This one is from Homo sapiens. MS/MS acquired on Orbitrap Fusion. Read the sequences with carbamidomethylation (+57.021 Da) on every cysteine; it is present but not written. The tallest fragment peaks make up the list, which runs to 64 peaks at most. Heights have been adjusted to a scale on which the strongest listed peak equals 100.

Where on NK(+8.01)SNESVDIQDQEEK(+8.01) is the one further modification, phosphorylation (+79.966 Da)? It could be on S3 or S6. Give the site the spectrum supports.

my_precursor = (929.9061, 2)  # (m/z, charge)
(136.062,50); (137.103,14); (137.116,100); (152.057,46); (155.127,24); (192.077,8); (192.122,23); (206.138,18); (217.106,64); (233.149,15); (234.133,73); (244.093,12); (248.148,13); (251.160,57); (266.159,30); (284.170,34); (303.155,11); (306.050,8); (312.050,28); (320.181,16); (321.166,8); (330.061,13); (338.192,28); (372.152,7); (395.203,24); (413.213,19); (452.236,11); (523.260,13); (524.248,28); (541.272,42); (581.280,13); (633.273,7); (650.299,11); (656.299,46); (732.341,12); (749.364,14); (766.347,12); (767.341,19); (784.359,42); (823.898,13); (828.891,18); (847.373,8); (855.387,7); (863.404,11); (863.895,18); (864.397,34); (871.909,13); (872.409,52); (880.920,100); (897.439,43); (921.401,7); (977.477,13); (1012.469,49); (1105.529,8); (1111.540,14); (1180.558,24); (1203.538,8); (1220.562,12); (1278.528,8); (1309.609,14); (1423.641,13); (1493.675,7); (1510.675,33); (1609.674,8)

The evidence from b3+ at 338.192, b4+ at 452.236 and b5+ at 581.280 fits S6 and not S3. The modification is located at S6, i.e. NK(+8.01)SNES(+79.97)VDIQDQEEK(+8.01).

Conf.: high
Ion assignments:
ion	m/z
y1-H2O+	137.116
y1+	155.127
b2-H2O+	233.149
b2-NH3+	234.133
internal NE	244.093
b2+	251.160
y2-H2O+	266.159
y2+	284.170
b3-H2O+	320.181
b3-NH3+	321.166
b3+	338.192
internal QDQ	372.152
y3-H2O+	395.203
y3+	413.213
b4+	452.236
y4-H2O+	523.260
y4-NH3+	524.248
y4+	541.272
b5+	581.280
b6-H3PO4+	650.299
y5+	656.299
b7-H3PO4+	749.364
y6-H2O+	766.347
y6+	784.359
y14-H3PO4++	823.898
b8-H3PO4+	864.397
parent-H3PO4++	880.920
y7+	897.439
parent-NH3++	921.401
b9-H3PO4+	977.477
y8+	1012.469
b10-H3PO4+	1105.529
y9+	1111.540
y10-H3PO4+	1180.558
b11-H3PO4+	1220.562
y10+	1278.528
y11-H3PO4+	1309.609
y12-H3PO4+	1423.641
y13-H3PO4+	1510.675